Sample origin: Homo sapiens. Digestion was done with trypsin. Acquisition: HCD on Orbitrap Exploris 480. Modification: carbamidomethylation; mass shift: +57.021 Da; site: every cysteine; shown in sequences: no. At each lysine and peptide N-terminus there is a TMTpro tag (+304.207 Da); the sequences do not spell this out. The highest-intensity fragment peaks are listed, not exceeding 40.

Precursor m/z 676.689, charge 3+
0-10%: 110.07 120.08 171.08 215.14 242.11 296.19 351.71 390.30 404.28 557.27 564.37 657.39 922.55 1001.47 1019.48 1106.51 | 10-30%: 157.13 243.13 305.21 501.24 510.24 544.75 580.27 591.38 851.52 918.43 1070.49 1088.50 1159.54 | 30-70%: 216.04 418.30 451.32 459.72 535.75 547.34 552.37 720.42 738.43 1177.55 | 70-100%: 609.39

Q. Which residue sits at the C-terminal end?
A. It is lysine (K).

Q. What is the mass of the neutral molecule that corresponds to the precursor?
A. First m/z − 1.00728, then × 3: 2027.045 Da.

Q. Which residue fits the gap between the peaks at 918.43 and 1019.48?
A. The gap comes to 101.05. The residue that fits is threonine (T), residue mass 101.05.

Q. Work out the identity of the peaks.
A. 215.14 -> internal IE-CO, 216.04 -> immonium Y(ph), 243.13 -> internal IE, 296.19 -> y3-H2O++, 305.21 -> intact tag, 390.30 -> a1, 418.30 -> b1, 451.32 -> y1, 547.34 -> b2, 552.37 -> y2, 591.38 -> y3-H2O, 609.39 -> y3, 657.39 -> b3-H2O, 720.42 -> y4-H2O, 738.43 -> y4, 851.52 -> y5, 918.43 -> b4, 922.55 -> y6, 1001.47 -> b5-H2O, 1019.48 -> b5, 1088.50 -> b6-H2O, 1106.51 -> b6, 1159.54 -> b7-H2O, 1177.55 -> b7

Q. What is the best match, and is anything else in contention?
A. LEQY[+79.9663]TSAIEGTK - near certain, 99%

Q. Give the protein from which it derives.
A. Caldesmon (CALD1, Q05682), residues 679 to 690.

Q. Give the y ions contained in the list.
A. y1, y2, y3, y4, y5 and y6.